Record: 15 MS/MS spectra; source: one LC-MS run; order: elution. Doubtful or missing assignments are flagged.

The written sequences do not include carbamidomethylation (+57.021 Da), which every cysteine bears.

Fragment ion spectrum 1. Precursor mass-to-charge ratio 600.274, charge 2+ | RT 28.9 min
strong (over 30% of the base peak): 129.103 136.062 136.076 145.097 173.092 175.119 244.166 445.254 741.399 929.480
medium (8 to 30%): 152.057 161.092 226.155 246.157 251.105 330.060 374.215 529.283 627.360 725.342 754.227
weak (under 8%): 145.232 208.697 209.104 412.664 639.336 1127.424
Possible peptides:
1. TASTNS[+79.9663]IAQAR - 99%
Bonds covered: 6 of 10
Source protein: Guanine nucleotide-binding protein G(I)/G(S)/G(O) subunit gamma-12 (Gng12, Q9DAS9)
Precursor neutral mass: 1198.533 Da
Residues whose order the peaks leave open: T1-A2, S3-N5, S6-I7
Fragment annotation: 145.097 (a2) | 173.092 (b2) | 175.119 (y1) | 246.157 (y2) | 374.215 (y3) | 445.254 (y4) | 627.360 (y6-H3PO4) | 725.342 (y6) | 741.399 (y7-H3PO4) | 929.480 (y9-H3PO4)

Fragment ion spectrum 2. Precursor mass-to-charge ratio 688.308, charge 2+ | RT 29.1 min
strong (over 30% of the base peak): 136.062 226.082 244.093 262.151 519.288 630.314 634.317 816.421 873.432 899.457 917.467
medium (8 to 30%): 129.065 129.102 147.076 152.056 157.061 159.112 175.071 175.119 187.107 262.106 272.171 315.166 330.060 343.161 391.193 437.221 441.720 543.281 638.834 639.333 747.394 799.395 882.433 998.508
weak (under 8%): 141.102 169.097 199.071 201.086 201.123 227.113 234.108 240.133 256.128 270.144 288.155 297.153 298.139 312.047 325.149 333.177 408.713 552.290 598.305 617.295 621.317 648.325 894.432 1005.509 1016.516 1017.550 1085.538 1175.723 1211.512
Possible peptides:
1. SSSVTS[+79.9663]IDKESR - 99%
Bonds covered: 8 of 11
Source protein: Syntaxin-binding protein 5 (Stxbp5, Q8K400)
Precursor neutral mass: 1374.601 Da
Residues whose order the peaks leave open: V4-S6
Fragment annotation: 147.076 (a2) | 157.061 (b2-H2O) | 159.112 (internal SV-CO) | 169.097 (internal SV-H2O) | 175.071 (b2) | 175.119 (y1) | 187.107 (internal SV) | 201.123 (internal VT) | 234.108 (a3) | 244.093 (b3-H2O) | 262.106 (b3) | 262.151 (y2) | 270.144 (internal SVT-H2O) | 288.155 (internal SVT) | 343.161 (b4-H2O) | 391.193 (y3) | 408.713 (y7-H3PO4 2+) | 519.288 (y4) | 552.290 (y10-H3PO4 2+) | 634.317 (y5) | 747.394 (y6) | 816.421 (y7-H3PO4) | 917.467 (y8-H3PO4)

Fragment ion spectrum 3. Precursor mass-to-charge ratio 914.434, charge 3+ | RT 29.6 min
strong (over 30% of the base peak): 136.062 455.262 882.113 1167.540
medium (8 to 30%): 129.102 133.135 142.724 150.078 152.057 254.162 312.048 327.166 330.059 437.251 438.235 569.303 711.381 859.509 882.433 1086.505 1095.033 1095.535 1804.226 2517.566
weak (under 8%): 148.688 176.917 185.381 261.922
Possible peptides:
1. RPNKQEESES[+79.9663]PVDRPLTENPPNK - 45%
2. RPNKQEES[+79.9663]ESPVDRPLTENPPNK - 10%
The doubt is over which residue is modified.
Precursor neutral mass: 2740.280 Da
Fragment annotation (top candidate): 129.102 (y1-H2O) | 254.162 (b2) | 437.251 (y4-H2O) | 438.235 (y4-NH3) | 455.262 (y4) | 569.303 (y5) | 882.433 (b7) | 1095.033 (b19-H3PO4 2+) | 1095.535 (b19-H3PO4 2+ iso1) | 1167.540 (b10-H3PO4)

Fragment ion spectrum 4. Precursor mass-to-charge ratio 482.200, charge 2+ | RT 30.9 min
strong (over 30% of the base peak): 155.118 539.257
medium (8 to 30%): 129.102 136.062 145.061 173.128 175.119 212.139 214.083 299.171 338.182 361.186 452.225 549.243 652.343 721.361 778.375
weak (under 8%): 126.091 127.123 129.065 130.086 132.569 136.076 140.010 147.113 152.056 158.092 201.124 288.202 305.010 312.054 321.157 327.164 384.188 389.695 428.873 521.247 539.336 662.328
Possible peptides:
1. SGS[+79.9663]ISNYR - 99%
Bonds covered: 6 of 7
Source protein: 5'-AMP-activated protein kinase catalytic subunit alpha-1 (Prkaa1, Q5EG47)
Precursor neutral mass: 962.385 Da
Residues whose order the peaks leave open: S1-G2
Fragment annotation: 136.076 (imm Y) | 145.061 (b2) | 158.092 (y1-NH3) | 173.128 (internal IS-CO) | 175.119 (y1) | 201.124 (internal IS) | 214.083 (b3-H3PO4) | 321.157 (y2-NH3) | 327.164 (b4-H3PO4) | 338.182 (y2) | 361.186 (y6-H3PO4 2+) | 389.695 (y7-H3PO4 2+) | 452.225 (y3) | 521.247 (y4-H2O) | 539.257 (y4) | 652.343 (y5) | 721.361 (y6-H3PO4)

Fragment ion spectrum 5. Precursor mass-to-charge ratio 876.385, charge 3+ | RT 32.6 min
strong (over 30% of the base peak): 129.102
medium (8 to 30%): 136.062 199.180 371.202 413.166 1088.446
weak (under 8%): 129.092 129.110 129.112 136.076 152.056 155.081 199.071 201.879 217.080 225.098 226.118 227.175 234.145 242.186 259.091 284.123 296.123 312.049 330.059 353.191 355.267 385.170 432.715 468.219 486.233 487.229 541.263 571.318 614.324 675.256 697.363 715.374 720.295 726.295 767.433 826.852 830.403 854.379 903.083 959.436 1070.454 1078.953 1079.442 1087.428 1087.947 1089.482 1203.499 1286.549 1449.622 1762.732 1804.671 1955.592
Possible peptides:
1. LLKPGEEPSEYT[+79.9663]DEEDTKDHSK - 65%
2. LLKPGEEPS[+79.9663]EYTDEEDTKDHSK - 35%
The doubt is over which residue is modified.
Source protein: Membrane-associated progesterone receptor component 2 (Pgrmc2, Q80UU9)
Precursor neutral mass: 2626.133 Da
Fragment annotation (top candidate): 129.102 (y1-H2O) | 136.076 (imm Y) | 199.180 (a2) | 227.175 (b2) | 234.145 (y2) | 284.123 (internal PGE) | 353.191 (y3-H2O) | 355.267 (b3) | 371.202 (y3) | 413.166 (internal PGEE) | 468.219 (y4-H2O) | 486.233 (y4) | 614.324 (y5) | 697.363 (y6-H2O) | 715.374 (y6) | 767.433 (b7) | 830.403 (y7) | 959.436 (y8) | 1070.454 (y9-H2O) | 1087.947 (y19-H3PO4 2+) | 1088.446 (y19-H3PO4 2+ iso1) | 1203.499 (y10) | 1286.549 (y11-H3PO4) | 1449.622 (y12-H3PO4) | 1762.732 (y15-H3PO4)

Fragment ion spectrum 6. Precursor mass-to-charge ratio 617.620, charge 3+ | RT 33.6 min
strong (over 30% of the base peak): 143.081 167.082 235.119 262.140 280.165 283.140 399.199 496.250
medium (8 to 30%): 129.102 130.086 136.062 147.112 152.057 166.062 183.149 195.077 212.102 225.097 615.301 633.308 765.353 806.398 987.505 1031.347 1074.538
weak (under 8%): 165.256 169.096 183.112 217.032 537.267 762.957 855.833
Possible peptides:
1. AAAS[+79.9663]PLGESGPSIHPHDK - 98%
Bonds covered: 8 of 17
Source protein: RNA polymerase II subunit A C-terminal domain phosphatase (Ctdp1, Q7TSG2)
Precursor neutral mass: 1849.838 Da
Residues whose order the peaks leave open: A3-E8, G10-I13
Fragment annotation: 129.102 (y1-H2O) | 130.086 (y1-NH3) | 143.081 (b2) | 147.112 (y1) | 235.119 (internal HP) | 262.140 (y2) | 283.140 (b4-H3PO4) | 399.199 (y3) | 496.250 (y4) | 615.301 (y5-H2O) | 633.308 (y5) | 987.505 (y9) | 1074.538 (y10)

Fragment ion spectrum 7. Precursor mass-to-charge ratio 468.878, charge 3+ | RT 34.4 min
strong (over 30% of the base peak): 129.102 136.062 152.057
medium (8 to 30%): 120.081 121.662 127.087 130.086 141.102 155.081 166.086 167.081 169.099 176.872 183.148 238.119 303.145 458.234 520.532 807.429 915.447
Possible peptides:
1. GPS[+79.9663]PAPLHQHHF - 90%
Bonds covered: 4 of 11
Source protein: LIM domain-containing protein 1 (Limd1, Q9QXD8)
Precursor neutral mass: 1403.612 Da
Residues whose order the peaks leave open: G1-P2, S3-A5, P6-H10
Fragment annotation: 120.081 (imm F) | 127.087 (a2) | 155.081 (b2) | 166.086 (y1) | 303.145 (y2) | 458.234 (y7 2+) | 915.447 (y7)

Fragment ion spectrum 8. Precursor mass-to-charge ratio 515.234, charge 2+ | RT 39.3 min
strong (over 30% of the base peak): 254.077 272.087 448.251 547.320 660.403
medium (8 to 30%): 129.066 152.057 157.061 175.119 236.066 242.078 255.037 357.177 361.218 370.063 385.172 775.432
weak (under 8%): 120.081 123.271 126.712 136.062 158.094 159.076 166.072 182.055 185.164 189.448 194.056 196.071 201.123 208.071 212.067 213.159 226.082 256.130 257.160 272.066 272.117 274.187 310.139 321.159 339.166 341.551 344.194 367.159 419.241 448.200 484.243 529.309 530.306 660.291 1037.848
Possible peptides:
1. SS[+79.9663]DIVSSVR - 70%
2. S[+79.9663]SDIVSSVR - 30%
The doubt is over which residue is modified.
Source protein: GTPase-activating protein and VPS9 domain-containing protein 1 (Gapvd1, Q6PAR5)
Precursor neutral mass: 1028.453 Da
Fragment annotation (top candidate): 157.061 (b2-H3PO4) | 158.094 (y1-NH3) | 175.119 (y1) | 185.164 (internal IV-CO) | 213.159 (internal IV) | 255.037 (b2) | 257.160 (y2-NH3) | 272.087 (b3-H3PO4) | 274.187 (y2) | 344.194 (y3-NH3) | 361.218 (y3) | 370.063 (b3) | 385.172 (b4-H3PO4) | 448.251 (y4) | 484.243 (b5-H3PO4) | 529.309 (y5-H2O) | 547.320 (y5) | 660.403 (y6) | 775.432 (y7)

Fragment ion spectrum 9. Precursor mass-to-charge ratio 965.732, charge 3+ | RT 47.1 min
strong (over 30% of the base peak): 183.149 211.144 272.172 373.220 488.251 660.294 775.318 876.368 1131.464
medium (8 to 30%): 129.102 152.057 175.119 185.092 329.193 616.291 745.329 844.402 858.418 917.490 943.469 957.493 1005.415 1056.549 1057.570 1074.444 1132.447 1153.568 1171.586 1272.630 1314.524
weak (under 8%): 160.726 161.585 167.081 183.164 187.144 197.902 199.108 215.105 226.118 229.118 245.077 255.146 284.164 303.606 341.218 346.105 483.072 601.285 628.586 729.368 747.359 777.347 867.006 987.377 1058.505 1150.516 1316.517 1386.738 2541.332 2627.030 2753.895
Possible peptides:
1. LPSSTDKEVVDTLS[+79.9663]NGS[+79.9663]ETDGDDTPR - 98%
Bonds covered: 16 of 25
Source protein: Trafficking protein particle complex subunit 12 (Trappc12, Q8K2L8)
Precursor neutral mass: 2894.174 Da
Residues whose order the peaks leave open: L1-P2, S3-D6, L13-S17, G21-D22
Fragment annotation: 167.081 (internal PS-H2O) | 175.119 (y1) | 183.149 (a2) | 185.092 (internal PS) | 199.108 (internal TP) | 211.144 (b2) | 215.105 (internal VD) | 229.118 (internal EV) | 255.146 (y2-NH3) | 272.172 (y2) | 373.220 (y3) | 488.251 (y4) | 601.285 (b6) | 616.291 (internal PSSTDK) | 660.294 (y6) | 729.368 (b7) | 775.318 (y7) | 858.418 (b8) | 876.368 (y8) | 957.493 (b9) | 1005.415 (y9) | 1056.549 (b10) | 1074.444 (y10-H3PO4) | 1131.464 (y11-H3PO4) | 1153.568 (b11-H2O) | 1171.586 (b11) | 1272.630 (b12)

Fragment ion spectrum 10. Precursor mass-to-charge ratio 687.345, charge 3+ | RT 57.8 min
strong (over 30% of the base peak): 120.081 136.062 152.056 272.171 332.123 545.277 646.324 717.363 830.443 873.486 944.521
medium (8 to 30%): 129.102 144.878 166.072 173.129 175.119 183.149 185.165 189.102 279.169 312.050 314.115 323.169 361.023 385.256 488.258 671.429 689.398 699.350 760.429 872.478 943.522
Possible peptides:
1. VLT[+79.9663]PPQAAGDSILATGANQR - 85%
Bonds covered: 7 of 19
Source protein: PHD finger protein 12 (Phf12, Q5SPL2)
Precursor neutral mass: 2059.013 Da
Residues whose order the peaks leave open: V1-S11, A17-Q19
Fragment annotation: 175.119 (y1) | 185.165 (a2) | 323.169 (internal PPQ) | 488.258 (y4) | 545.277 (y5) | 646.324 (y6) | 689.398 (b7-H3PO4) | 699.350 (y7-H2O) | 717.363 (y7) | 760.429 (b8-H3PO4) | 830.443 (y8) | 943.522 (y9)

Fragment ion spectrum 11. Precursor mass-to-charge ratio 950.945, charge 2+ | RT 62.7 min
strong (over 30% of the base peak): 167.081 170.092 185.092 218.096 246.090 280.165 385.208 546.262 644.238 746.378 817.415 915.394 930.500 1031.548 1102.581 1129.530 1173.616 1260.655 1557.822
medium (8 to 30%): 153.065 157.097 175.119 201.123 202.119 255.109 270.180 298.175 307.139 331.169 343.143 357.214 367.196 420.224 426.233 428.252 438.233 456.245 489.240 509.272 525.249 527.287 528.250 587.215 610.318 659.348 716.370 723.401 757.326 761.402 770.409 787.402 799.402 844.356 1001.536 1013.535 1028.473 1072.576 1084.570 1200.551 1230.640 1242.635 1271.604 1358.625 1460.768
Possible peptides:
1. NMPSLSAATLASLGGTSS[+79.9663]R - 55%
2. NMPSLSAATLASLGGTS[+79.9663]SR - 40%
The doubt is over which residue is modified.
Source protein: Leucine-rich repeat flightless-interacting protein 1 (Lrrfip1, Q3UZ39)
Precursor neutral mass: 1899.875 Da
Fragment annotation (top candidate): 157.097 (internal PS-CO) | 167.081 (internal PS-H2O) | 175.119 (y1) | 185.092 (internal PS) | 201.123 (internal SL) | 218.096 (a2) | 246.090 (b2) | 280.165 (internal PSL-H2O) | 298.175 (internal PSL) | 331.169 (y3-H3PO4) | 343.143 (b3) | 357.214 (internal AATL) | 385.208 (internal PSLS) | 456.245 (internal PSLSA) | 489.240 (y5-H3PO4) | 525.249 (b5-H2O) | 546.262 (y6-H3PO4) | 587.215 (y5) | 644.238 (y6) | 659.348 (y7-H3PO4) | 746.378 (y8-H3PO4) | 757.326 (y7) | 817.415 (y9-H3PO4) | 844.356 (y8) | 915.394 (y9) | 930.500 (y10-H3PO4) | 1028.473 (y10) | 1031.548 (y11-H3PO4) | 1102.581 (y12-H3PO4) | 1129.530 (y11) | 1173.616 (y13-H3PO4) | 1200.551 (y12) | 1260.655 (y14-H3PO4) | 1271.604 (y13) | 1358.625 (y14) | 1460.768 (y16-H3PO4) | 1557.822 (y17-H3PO4)

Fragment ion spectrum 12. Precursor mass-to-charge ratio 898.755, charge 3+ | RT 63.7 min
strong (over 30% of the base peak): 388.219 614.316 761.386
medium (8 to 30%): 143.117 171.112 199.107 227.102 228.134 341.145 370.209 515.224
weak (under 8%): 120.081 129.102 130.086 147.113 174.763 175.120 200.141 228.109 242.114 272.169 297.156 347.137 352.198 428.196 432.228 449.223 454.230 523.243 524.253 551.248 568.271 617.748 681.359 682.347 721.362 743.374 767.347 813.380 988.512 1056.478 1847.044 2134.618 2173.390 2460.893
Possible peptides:
1. AVGSMPTAGSAGS[+79.9663]VPENLNLFPEPGSK - 45%
2. AVGS[+79.9663]MPTAGSAGSVPENLNLFPEPGSK - 20%
3. AVGSMPTAGS[+79.9663]AGSVPENLNLFPEPGSK - 15%
4. AVGSMPT[+79.9663]AGSAGSVPENLNLFPEPGSK - 5%
The doubt is over which residue is modified.
Source protein: Stromal membrane-associated protein 2 (Smap2, Q7TN29)
Precursor neutral mass: 2693.243 Da
Fragment annotation (top candidate): 120.081 (imm F) | 129.102 (y1-H2O) | 130.086 (y1-NH3) | 143.117 (a2) | 147.113 (y1) | 171.112 (b2) | 199.107 (internal PT) | 200.141 (a3) | 227.102 (internal PE) | 228.134 (b3) | 242.114 (internal PGS) | 297.156 (b4-H2O) | 341.145 (internal PEN) | 370.209 (y4-H2O) | 388.219 (y4) | 428.196 (b5-H2O) | 454.230 (internal PENL) | 568.271 (internal PENLN) | 614.316 (y6) | 681.359 (internal PENLNL) | 721.362 (y13 2+) | 743.374 (y7-H2O) | 761.386 (y7) | 988.512 (y9) | 1056.478 (b13-H3PO4)

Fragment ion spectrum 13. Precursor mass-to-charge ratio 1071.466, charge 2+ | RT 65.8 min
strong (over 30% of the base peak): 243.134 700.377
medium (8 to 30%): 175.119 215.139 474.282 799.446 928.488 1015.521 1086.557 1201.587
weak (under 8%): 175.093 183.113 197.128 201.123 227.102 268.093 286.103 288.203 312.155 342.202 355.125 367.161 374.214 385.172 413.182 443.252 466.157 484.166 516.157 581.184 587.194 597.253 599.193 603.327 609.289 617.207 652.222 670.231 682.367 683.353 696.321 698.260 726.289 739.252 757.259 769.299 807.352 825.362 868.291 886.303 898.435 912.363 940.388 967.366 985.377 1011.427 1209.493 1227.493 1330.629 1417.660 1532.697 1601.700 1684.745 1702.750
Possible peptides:
1. LEVTS[+79.9663]DSEDASEVPEWLR - 98%
Bonds covered: 16 of 17
Source protein: Kinesin family member 13B (Kif13b, A0A286YCV9)
Precursor neutral mass: 2140.917 Da
Residues whose order the peaks leave open: L1-E2
Fragment annotation: 175.119 (y1) | 183.113 (internal VT-H2O) | 197.128 (internal VP) | 201.123 (internal VT) | 215.139 (a2) | 227.102 (internal PE) | 243.134 (b2) | 288.203 (y2) | 342.202 (b3) | 413.182 (internal PEW) | 443.252 (b4) | 474.282 (y3) | 603.327 (y4) | 682.367 (y5-H2O) | 683.353 (y5-NH3) | 700.377 (y5) | 799.446 (y6) | 928.488 (y7) | 1015.521 (y8) | 1086.557 (y9) | 1201.587 (y10) | 1330.629 (y11) | 1417.660 (y12) | 1532.697 (y13) | 1601.700 (y14-H3PO4) | 1702.750 (y15-H3PO4)

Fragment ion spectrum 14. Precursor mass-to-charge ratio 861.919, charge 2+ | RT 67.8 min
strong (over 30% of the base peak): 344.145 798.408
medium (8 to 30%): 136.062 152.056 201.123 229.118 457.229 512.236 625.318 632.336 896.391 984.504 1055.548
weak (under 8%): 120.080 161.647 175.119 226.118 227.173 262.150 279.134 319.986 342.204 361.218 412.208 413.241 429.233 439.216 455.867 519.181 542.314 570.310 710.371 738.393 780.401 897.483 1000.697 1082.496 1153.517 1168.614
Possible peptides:
1. DLDLLASVPS[+79.9663]PSSVSR - 98%
Bonds covered: 10 of 15
Source protein: Stromal membrane-associated protein 2 (Smap2, Q7TN29)
Precursor neutral mass: 1721.823 Da
Residues whose order the peaks leave open: D1-L2, S7-V8, P9-S10, P11-S13
Fragment annotation: 175.119 (y1) | 201.123 (a2) | 227.173 (internal LL) | 229.118 (b2) | 262.150 (y2) | 342.204 (internal LDL) | 344.145 (b3) | 361.218 (y3) | 413.241 (internal DLLA) | 429.233 (a4) | 439.216 (b4-H2O) | 457.229 (b4) | 542.314 (a5) | 570.310 (b5) | 632.336 (y6) | 710.371 (b7-H2O) | 798.408 (y8-H3PO4) | 896.391 (y8) | 897.483 (y9-H3PO4) | 984.504 (y10-H3PO4) | 1055.548 (y11-H3PO4) | 1082.496 (y10) | 1153.517 (y11)

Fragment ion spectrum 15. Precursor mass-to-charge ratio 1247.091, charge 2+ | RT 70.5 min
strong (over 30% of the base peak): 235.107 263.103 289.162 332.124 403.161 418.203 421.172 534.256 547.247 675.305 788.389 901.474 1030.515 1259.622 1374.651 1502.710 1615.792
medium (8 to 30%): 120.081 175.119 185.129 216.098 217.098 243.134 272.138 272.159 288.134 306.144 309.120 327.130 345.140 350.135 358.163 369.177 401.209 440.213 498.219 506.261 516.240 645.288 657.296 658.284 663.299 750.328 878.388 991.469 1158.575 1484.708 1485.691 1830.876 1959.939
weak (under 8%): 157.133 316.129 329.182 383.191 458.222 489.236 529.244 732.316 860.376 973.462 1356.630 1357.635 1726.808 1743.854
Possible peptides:
1. DFSALESQLQDTQELLQEENR - 99%
Bonds covered: 19 of 20
Source protein: Myosin-9 (Myh9, Q8VDD5)
Precursor neutral mass: 2492.167 Da
Residues whose order the peaks leave open: D1-F2
Fragment annotation: 120.081 (imm F) | 157.133 (internal AL-CO) | 175.119 (y1) | 185.129 (internal AL) | 216.098 (internal SQ) | 235.107 (a2) | 243.134 (internal LE) | 263.103 (b2) | 272.138 (y2-NH3) | 272.159 (internal SAL) | 288.134 (internal FSA-H2O) | 289.162 (y2) | 306.144 (internal FSA) | 327.130 (internal ESQ-H2O) | 329.182 (internal SQL) | 332.124 (b3-H2O) | 345.140 (internal ESQ) | 350.135 (b3) | 403.161 (b4-H2O) | 418.203 (y3) | 421.172 (b4) | 458.222 (internal LESQ) | 506.261 (a5) | 516.240 (b5-H2O) | 534.256 (b5) | 547.247 (y4) | 645.288 (b6-H2O) | 657.296 (y5-H2O) | 658.284 (y5-NH3) | 663.299 (b6) | 675.305 (y5) | 732.316 (b7-H2O) | 750.328 (b7) | 788.389 (y6) | 860.376 (b8-H2O) | 878.388 (b8) | 901.474 (y7) | 973.462 (b9-H2O) | 991.469 (b9) | 1030.515 (y8) | 1158.575 (y9) | 1259.622 (y10) | 1356.630 (y11-H2O) | 1357.635 (y11-NH3) | 1374.651 (y11) | 1484.708 (y12-H2O) | 1485.691 (y12-NH3) | 1502.710 (y12) | 1615.792 (y13) | 1743.854 (y14) | 1830.876 (y15) | 1959.939 (y16)

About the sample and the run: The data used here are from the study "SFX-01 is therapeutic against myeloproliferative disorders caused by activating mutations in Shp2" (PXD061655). The sample originates from Mus musculus. The study tests whether the sulforaphane complex SFX-01 inhibits hyperactive Shp2 in a Ptpn11 D61G mouse model of Noonan syndrome. For phosphoproteomics, CD11b+ myeloid bone marrow cells from wild-type or Ptpn11 D61G heterozygous mice were treated with PBS or 10 µM SFX-01 for 2 h, and their phosphopeptides were profiled. Conditions of this sample: material: CD11b+ myeloid bone marrow cells; genotype: Ptpn11 D61G heterozygous; time: 2 h; medium: serum-free medium; extract: TiO2-enriched phosphopeptides. Protease used: trypsin. The data come from Q Exactive.